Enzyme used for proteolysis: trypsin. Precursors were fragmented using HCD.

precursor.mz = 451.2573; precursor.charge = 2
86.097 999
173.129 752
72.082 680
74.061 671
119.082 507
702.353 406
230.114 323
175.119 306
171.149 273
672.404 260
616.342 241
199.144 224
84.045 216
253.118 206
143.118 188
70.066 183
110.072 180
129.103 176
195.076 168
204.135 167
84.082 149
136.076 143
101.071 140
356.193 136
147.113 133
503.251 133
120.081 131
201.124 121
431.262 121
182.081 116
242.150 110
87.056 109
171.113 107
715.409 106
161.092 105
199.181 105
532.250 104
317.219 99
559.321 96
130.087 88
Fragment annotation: 147.113 is y1 +K, 204.135 is y2 +G, 317.219 is y3 +L, 431.262 is y4 +N, 559.321 is y5 +Q, 672.404 is y6 +L, 230.114 is b2 +TQ, 129.103 is y1-H2O, 130.087 is y1-NH3, 74.061 is a1, 356.193 is internal LQN, 84.045 is imm Q-NH3, 84.082 is imm K-NH3, 86.097 is imm L/I, 87.056 is imm N, 101.071 is imm Q
Possible sequences: {"TQLQNLGK": "probable, 90%"}
Modifications: none
Explained intensity: 41%
Bond coverage: 6 of 7
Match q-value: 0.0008
Observed mass: 900.500 Da
Stretches of unproven order: T1-Q2